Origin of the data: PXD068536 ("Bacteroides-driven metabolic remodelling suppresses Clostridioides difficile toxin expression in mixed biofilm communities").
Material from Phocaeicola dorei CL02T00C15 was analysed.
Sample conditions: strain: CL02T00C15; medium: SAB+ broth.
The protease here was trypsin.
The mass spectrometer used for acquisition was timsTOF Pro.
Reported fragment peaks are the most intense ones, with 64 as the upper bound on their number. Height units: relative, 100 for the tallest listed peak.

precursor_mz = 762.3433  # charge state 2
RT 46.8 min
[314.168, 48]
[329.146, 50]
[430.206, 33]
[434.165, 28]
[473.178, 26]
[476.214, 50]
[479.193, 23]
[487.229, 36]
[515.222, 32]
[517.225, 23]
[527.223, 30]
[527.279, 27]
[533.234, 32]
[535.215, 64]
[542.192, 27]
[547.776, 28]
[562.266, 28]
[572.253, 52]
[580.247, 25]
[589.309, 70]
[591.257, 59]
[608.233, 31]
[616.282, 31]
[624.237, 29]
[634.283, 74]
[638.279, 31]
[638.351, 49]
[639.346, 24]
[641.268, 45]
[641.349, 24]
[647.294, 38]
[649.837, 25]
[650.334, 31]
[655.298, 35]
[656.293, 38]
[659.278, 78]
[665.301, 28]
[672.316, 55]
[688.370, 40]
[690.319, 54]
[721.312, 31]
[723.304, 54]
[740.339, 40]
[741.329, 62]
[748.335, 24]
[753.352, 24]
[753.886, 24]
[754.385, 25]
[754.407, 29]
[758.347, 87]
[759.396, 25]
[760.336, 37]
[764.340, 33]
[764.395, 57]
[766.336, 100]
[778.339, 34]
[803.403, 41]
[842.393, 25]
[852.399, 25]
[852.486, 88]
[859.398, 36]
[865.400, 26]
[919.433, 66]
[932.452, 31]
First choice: VNDWGSVTGNFDVN [probable]
Formula: C66H94N18O24 | Calculated mass: 1522.6688 Da | Mass error: +2.1 ppm | Matched intensity: 32% | Bond coverage: 6 of 13 | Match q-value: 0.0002 | Observed mass: 1522.672 Da | Residues the ladder does not order: V1-D3, G9-N14
Ions assigned: 329.146 (b3), 430.206 (internal-WGSV), 434.165 (internal-GNFD), 473.178 (internal-NDWG), 476.214 (y4-H2O), 487.229 (a4), 515.222 (b4), 572.253 (b5), 641.268 (b6-H2O), 659.278 (b6), 665.301 (y6), 740.339 (b7-H2O), 741.329 (b7-NH3), 748.335 (y7-H2O), 758.347 (b7), 766.336 (y7), 859.398 (b8), 865.400 (y8)